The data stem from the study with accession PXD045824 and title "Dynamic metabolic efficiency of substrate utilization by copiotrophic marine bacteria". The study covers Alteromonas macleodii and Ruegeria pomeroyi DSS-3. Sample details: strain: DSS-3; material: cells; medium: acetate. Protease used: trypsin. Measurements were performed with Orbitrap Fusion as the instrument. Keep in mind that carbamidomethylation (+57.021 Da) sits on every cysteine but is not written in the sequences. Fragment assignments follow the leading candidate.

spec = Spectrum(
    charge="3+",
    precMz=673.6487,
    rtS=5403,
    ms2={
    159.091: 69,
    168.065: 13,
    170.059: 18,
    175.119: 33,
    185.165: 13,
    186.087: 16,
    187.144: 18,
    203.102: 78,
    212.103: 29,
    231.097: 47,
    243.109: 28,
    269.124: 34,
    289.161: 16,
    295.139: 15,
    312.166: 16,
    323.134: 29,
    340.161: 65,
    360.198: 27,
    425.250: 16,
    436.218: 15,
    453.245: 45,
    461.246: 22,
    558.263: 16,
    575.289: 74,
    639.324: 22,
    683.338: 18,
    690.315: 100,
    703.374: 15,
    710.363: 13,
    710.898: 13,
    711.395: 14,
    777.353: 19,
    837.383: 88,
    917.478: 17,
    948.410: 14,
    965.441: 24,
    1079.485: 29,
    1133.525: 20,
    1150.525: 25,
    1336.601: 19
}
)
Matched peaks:
* 175.12 = y1
* 289.16 = y2
* 360.20 = y3
* 461.25 = y4
* 575.29 = y5
* 690.32 = y6
* 837.38 = y7
* 965.44 = y8
* 1079.49 = y9
* 1150.53 = y10
* 1336.60 = y11
* 231.10 = b2
* 683.34 = b7
* 558.26 = y5-NH3
* 948.41 = y8-NH3
* 203.10 = a2
* 186.09 = internal AN
* 212.10 = internal PN
* 243.11 = internal NQ
* 269.12 = internal PNG
* 340.16 = internal PNGA
* 453.25 = internal PNGAI
* 639.32 = internal PNGAIW
* 159.09 = Imm-W
ID: TEPNGAIWANQFDNTANR
Chance of being right: 0.99
Formula: C86H127N27O30; Theoretical neutral mass: 2017.9242 Da; Explained intensity: 78%; Residues the ladder does not order: T1-E2, P3-I7